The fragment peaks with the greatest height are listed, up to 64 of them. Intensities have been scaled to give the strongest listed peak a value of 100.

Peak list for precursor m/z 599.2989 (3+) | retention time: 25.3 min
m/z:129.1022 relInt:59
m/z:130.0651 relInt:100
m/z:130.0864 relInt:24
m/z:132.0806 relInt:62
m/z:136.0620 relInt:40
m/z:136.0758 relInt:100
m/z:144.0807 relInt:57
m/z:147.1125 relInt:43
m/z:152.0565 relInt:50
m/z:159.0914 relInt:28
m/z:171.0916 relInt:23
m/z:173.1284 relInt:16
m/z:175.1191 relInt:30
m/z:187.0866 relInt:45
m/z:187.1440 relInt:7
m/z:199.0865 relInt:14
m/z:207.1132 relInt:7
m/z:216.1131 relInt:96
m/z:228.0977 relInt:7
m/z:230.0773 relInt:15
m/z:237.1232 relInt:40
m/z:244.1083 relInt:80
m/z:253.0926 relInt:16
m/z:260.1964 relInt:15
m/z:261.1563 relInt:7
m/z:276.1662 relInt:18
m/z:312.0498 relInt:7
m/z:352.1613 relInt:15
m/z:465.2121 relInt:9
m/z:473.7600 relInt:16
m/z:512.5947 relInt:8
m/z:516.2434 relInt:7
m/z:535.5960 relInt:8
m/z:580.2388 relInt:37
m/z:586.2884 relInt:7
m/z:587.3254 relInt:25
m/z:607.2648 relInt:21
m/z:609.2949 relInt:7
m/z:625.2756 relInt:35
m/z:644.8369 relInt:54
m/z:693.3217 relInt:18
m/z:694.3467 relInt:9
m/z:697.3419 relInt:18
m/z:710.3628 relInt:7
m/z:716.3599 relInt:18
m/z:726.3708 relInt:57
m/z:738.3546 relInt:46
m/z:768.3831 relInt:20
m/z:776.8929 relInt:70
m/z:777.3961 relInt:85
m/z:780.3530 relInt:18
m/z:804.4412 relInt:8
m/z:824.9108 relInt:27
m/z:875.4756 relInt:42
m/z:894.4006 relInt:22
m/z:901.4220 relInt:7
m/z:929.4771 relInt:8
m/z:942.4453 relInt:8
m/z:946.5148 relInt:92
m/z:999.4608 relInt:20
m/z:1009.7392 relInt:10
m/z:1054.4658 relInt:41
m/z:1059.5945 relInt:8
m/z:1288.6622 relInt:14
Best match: GWTYDNIAAMREQLK
Estimated probability: 99%
Mods: none
Elemental formula: C79H122N22O24S
Calculated monoisotopic mass: 1794.8723 Da
Intensity explained: 50%
Bonds covered: 10 of 14
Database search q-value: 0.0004
Precursor neutral mass: 1794.875 Da
Order taken from the database: G1-W2, M10-Q13
Labelled peaks:
  147.11 y1 +K
  260.20 y2 +L
  804.44 y6
  875.48 y7 +A
  946.51 y8 +A
  473.76 y8++
  1059.59 y9 +I
  587.33 y10++ +N
  1288.66 y11 +D
  644.84 y11++
  726.37 y12++ +Y
  776.89 y13++ +T
  244.11 b2 +GW
  129.10 y1-H2O
  130.09 y1-NH3
  929.48 y8-NH3
  768.38 y13-NH3++
  216.11 a2
  230.08 int(DN)
  136.08 immonium Y
  159.09 immonium W
  777.40 y13++ 13C
Looks chimeric with: HDVSWLYNSLDGM[Oxidation]GGK [z=3] - b2 253.09, y3 261.16, b3 352.16, y5 465.21, y6 580.24, b5 625.28, y7 693.32, b6 738.35, y8 780.35, y9 894.40, b7 901.42

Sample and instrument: Sample origin: Caulobacter vibrioides NA1000. The sample: strain: NA1000; material: cells; genotype: wild type; time: exponential phase; medium: PYE; extract: SCX fraction, IMAC phosphopeptide enrichment. Proteolysis was carried out with trypsin. Instrument and fragmentation method: Q Exactive, HCD.